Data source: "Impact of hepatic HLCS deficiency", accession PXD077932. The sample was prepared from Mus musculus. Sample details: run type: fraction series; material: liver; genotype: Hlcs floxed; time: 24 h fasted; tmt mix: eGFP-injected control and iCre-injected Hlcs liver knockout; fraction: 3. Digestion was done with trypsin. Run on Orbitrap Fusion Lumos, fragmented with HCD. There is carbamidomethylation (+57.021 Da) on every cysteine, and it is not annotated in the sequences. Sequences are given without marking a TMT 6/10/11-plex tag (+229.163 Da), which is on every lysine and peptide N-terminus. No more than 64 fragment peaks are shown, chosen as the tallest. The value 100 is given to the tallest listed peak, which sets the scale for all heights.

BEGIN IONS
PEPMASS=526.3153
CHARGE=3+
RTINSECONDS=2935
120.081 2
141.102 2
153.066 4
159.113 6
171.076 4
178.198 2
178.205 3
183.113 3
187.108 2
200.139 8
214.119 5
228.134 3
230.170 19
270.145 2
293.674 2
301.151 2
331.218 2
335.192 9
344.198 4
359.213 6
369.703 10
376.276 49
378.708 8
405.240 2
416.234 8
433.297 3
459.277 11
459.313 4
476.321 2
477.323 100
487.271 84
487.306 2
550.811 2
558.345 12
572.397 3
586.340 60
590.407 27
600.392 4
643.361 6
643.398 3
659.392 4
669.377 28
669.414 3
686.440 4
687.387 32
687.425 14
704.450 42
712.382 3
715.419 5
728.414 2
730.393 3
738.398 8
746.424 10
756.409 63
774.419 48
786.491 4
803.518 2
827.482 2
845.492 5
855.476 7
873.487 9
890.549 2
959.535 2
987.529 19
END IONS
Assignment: EGAVTSVNLTK
P(correct): 99%
Could also be: nothing close
Molecular formula: C63[13C]8H123N15[15N]2O22
Matched intensity: 87%
Neutral mass: 1575.924 Da
Explained peaks:
y1: 376.276
y2: 477.323
y3: 590.407
y4: 704.450
y5: 803.518
y6: 890.549
b1: 359.213
b2: 416.234
b3: 487.271
b4: 586.340
b5: 687.387
b6: 774.419
b7: 873.487
b8: 987.529
y2-H2O: 459.313
y3-H2O: 572.397
y4-H2O: 686.440
y4-NH3: 687.425
y5-NH3: 786.491
b5-H2O: 669.377
b6-H2O: 756.409
b7-H2O: 855.476
a1: 331.218
a3: 459.277
a4: 558.345
a5: 659.392
a6: 746.424
a7: 845.492
a8: 959.535
internal SV-CO: 159.113
internal SV: 187.108
internal NL-CO: 200.139
internal VN: 214.119
internal NL: 228.134
internal SVN: 301.151
cleaved tag: 230.170